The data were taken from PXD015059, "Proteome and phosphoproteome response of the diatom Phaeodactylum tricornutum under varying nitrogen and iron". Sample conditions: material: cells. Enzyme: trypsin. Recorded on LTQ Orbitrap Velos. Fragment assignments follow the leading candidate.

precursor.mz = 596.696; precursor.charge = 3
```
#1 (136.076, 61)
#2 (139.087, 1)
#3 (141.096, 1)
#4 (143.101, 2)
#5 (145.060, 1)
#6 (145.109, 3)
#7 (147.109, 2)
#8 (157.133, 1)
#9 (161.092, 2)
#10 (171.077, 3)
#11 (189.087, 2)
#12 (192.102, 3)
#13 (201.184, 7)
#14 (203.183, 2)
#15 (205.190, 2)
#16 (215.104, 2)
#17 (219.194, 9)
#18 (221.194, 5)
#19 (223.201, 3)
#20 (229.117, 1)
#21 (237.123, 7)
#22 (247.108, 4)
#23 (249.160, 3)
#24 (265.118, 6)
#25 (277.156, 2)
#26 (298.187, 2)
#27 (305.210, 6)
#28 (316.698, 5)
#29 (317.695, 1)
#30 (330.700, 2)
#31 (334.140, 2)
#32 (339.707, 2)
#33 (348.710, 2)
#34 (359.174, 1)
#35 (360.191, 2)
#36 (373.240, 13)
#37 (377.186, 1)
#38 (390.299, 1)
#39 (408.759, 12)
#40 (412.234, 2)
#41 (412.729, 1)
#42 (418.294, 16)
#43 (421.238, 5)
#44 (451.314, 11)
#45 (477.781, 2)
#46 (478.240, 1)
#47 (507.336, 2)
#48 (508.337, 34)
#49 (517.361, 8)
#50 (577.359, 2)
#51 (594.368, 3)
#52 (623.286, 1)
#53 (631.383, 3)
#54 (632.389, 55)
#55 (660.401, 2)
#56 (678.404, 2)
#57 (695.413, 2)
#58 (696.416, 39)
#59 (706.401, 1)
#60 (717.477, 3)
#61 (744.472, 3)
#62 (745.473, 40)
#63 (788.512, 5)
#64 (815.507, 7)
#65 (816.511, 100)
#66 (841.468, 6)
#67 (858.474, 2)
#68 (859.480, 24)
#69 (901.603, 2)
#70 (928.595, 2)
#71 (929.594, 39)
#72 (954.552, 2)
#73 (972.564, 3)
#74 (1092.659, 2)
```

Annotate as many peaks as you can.
b5: 816.511
imm(Y): 136.076
b3: 632.389
b4: 745.473
b6: 929.594
y4: 696.416
y2: 508.337
y5: 859.480
b1: 418.294
y1: 451.314
b2: 517.361
YT-CO internal: 237.123
intact tag: 305.210
y5-H2O: 841.468
YT internal: 265.118
y5-H2O++: 421.238
a5: 788.512
YT-H2O internal: 247.108
y6: 972.564
a4: 717.477
TS-H2O internal: 171.077
a6: 901.603
y4-H2O: 678.404
TS internal: 189.087
y4++: 348.710
y3-H2O: 577.359
y6-H2O++: 477.781
y3++: 298.187
y4-H2O++: 339.707
y6-H2O: 954.552
b7: 1092.659
TS-CO internal: 161.092
a1: 390.299
SG internal: 145.060
DL internal: 229.117

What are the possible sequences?
[iTRAQ8plex]-LVDLAIYTSGK[iTRAQ8plex]
Confidence: near certain, 99%